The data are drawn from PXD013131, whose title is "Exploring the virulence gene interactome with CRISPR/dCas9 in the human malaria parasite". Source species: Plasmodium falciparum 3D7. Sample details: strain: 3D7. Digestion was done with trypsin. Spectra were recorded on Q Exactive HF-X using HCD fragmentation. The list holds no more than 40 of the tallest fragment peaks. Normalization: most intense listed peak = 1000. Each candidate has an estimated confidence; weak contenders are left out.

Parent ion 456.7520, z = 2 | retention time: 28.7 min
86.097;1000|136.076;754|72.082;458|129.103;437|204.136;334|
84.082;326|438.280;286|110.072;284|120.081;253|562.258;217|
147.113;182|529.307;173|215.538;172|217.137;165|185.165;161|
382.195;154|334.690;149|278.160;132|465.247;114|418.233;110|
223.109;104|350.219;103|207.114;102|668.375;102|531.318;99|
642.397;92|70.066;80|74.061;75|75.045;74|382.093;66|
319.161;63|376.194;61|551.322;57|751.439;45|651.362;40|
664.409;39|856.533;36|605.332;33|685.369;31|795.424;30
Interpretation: IMHLVDGK, almost certain, 99%
Molecular formula: C40H69N11O11S
Calculated mass: 911.4899 Da
Matched intensity: 57%
Cleavages seen: 6 of 7
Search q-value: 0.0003
Protein match: Glideosome-associated protein 40, putative (PF3D7_0515700, Q8I3V1)
Position in protein: 197-204
Organism: Plasmodium falciparum
Precursor neutral mass: 911.489 Da
Annotated peaks: [(72.082, "immonium V"), (84.082, "immonium K-NH3"), (86.097, "immonium L/I"), (110.072, "immonium H"), (129.103, "y1-H2O"), (147.113, "y1"), (204.136, "y2"), (217.137, "a2"), (319.161, "y3"), (334.690, "y6++"), (350.219, "int(HLV)"), (382.195, "b3"), (418.233, "y4"), (465.247, "int(HLVD)"), (531.318, "y5"), (651.362, "y6-NH3"), (668.375, "y6")]